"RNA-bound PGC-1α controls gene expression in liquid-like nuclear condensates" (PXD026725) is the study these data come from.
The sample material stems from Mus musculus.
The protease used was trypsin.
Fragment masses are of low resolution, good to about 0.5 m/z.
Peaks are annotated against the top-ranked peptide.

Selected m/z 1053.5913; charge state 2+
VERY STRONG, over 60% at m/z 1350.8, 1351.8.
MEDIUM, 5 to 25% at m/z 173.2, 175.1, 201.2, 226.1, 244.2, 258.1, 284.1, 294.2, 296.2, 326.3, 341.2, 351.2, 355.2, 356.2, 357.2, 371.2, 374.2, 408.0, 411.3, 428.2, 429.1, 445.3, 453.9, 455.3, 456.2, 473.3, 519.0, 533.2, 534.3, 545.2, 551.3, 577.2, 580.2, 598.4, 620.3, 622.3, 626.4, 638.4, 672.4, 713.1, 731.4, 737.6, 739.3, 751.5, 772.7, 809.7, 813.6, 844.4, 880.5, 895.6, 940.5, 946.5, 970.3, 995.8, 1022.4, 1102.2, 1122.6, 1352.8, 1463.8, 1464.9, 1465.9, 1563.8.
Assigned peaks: a2 173.2, y1 175.1, b2 201.2, b3 258.1, y3-H2O 355.2, a5 445.3, b5-H2O 455.3, b5-NH3 456.2, b5 473.3, y6-H2O 620.3, b7-NH3 626.4, y6 638.4, b8-NH3 739.3, y7 751.5, y9 895.6, y13 1350.8, y13 isotope 1351.8, y14 1463.8, y14 isotope 1464.9
Top candidate: VTGQSAVLPC[Carbamidomethyl]VVSGLPAPVVR - 0.90
PTMs: carbamidomethylation on C10
Molecular formula: C93H160N26O27S
Calculated monoisotopic mass: 2105.1667 Da
Precursor mass error: +0.6 ppm
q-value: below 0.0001
Neutral mass: 2105.168 Da